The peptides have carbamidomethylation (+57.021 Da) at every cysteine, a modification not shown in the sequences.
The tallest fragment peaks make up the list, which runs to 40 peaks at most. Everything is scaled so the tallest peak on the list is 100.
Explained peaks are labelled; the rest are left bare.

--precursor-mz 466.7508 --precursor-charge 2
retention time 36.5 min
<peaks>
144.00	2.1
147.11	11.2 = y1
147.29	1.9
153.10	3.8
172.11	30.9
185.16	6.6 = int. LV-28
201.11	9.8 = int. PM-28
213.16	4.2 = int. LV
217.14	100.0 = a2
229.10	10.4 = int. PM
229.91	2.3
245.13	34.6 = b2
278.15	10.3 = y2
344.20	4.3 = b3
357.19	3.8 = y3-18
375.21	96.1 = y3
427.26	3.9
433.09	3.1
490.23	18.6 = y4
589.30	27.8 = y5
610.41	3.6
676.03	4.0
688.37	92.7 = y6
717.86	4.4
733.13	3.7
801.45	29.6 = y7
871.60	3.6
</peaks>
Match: MLVVDPMK
P(correct): 99%
Modifications: none
Elemental formula: C41H73N9O11S2
Error: -0.1 ppm
Precursor neutral mass: 931.487 Da

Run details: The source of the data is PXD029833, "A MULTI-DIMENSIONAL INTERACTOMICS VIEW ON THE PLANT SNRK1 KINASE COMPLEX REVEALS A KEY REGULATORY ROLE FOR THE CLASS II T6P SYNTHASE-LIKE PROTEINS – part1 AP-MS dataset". The sample material stems from Arabidopsis thaliana. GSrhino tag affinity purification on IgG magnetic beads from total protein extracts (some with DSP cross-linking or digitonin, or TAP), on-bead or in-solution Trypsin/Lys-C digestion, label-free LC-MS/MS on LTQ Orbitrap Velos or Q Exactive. Digestion enzyme: trypsin.